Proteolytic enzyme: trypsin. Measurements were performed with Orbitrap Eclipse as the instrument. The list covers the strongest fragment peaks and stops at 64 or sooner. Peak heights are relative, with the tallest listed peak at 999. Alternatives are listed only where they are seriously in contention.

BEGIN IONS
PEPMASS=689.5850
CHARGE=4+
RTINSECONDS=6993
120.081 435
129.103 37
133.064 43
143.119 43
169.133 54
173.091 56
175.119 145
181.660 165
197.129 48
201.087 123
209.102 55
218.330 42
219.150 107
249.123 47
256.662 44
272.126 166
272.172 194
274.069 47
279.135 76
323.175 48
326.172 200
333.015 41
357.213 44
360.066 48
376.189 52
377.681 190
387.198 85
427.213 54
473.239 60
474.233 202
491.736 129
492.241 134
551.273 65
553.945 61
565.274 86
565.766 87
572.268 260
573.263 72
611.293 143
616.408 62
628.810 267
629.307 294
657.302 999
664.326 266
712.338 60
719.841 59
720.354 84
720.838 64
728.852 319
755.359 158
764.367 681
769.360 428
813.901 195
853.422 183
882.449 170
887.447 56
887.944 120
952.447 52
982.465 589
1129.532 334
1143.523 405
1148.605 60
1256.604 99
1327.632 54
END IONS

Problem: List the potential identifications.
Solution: AHYDGLPVEFVAEAIC(cam)TLGTHSPDR 0.99

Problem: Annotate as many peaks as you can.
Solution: 657.302 [b6], 764.367 [y14^2], 982.465 [b9], 120.081 [immonium F], 769.360 [y7], 1143.523 [y10], 1129.532 [b10], 728.852 [y13^2], 629.307 [a6], 628.810 [y11^2], 664.326 [y12^2], 572.268 [y10^2], 474.233 [y4], 326.172 [int(PVE)], 813.901 [y15^2], 377.681 [b7^2], 853.422 [b8], 882.449 [y8], 272.126 [int(AEA)], 755.359 [y14-H2O^2], 175.119 [y1], 611.293 [y5], 492.241 [y9^2], 491.736 [b9^2], 201.087 [int(AE)], 1256.604 [y11], 565.274 [b10^2], 387.198 [y3], 712.338 [y6], 473.239 [int(PVEF)], 719.841 [y13-H2O^2], 887.447 [y16^2], 173.091 [int(AE-CO)], 209.102 [b2], 427.213 [b8^2], 1327.632 [y12], 169.133 [int(PV-CO)], 376.189 [int(VEF)], 197.129 [int(PV)]

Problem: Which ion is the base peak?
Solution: m/z 657.302 corresponds to b6, i.e. the first 6 residues (AHYDGL), charge 1+.

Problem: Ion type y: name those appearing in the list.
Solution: y1, y3, y4, y5, y6, y7, y8, y9, y10, y11, y12, y13, y14, y15 and y16.

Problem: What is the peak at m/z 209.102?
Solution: The ion b2 gives the peak at m/z 209.102; it corresponds to the first 2 residues (AH), charge 1+.

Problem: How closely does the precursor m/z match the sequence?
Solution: The calculated m/z equals 689.5841; accordingly, the error equals +1.4 ppm.